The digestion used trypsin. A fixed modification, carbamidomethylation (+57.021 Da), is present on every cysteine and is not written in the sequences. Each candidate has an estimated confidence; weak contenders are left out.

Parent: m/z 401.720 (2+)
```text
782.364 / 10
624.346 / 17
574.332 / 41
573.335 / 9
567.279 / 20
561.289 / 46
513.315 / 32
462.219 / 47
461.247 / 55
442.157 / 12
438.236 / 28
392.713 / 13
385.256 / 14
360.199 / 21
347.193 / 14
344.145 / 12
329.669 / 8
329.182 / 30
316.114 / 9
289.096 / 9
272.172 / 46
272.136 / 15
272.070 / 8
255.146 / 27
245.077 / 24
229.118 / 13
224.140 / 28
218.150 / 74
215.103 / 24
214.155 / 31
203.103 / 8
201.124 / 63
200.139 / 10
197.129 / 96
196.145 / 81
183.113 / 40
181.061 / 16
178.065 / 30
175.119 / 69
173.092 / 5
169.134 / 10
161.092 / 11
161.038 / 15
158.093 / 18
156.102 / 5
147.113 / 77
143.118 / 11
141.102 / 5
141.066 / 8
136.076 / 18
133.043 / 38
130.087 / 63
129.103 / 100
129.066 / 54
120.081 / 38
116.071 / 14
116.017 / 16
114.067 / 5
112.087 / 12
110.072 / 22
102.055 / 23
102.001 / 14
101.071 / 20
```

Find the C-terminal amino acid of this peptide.
It is lysine (K).

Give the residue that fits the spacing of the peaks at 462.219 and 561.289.
Taking the difference yields 99.070, in agreement with valine (V), residue mass 99.068.

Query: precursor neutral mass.
It comes to 801.425 Da, via (m/z − 1.00728) × 2.

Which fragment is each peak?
{"y_1": 147.113, "y_2": 218.150, "y_3": 347.193, "y_4": 462.219, "y_5": 561.289, "y_1-18": 129.103, "y_1-17": 130.087, "y_2-18": 200.139, "y_2-17": 201.124, "y_3-18": 329.182, "b_2-18": 224.140, "b_4-18": 438.236, "b_5-18": 567.279, "a_1": 101.071, "a_2": 214.155, "precursor-18^2+": 392.713, "int DEA": 316.114, "int VDE": 344.145, "imm. E": 102.055}

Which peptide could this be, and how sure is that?
1) QIVDEAK (confidence 0.99)

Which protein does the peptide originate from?
Inducible T-cell co-stimulator ligand (Icoslg, F1LVL2), residues 58 to 64; number of other genes with the same peptide: 2.

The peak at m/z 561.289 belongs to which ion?
m/z: 561.289 | Ion: y_5 | Description: the last 5 residues (VDEAK), charge 1+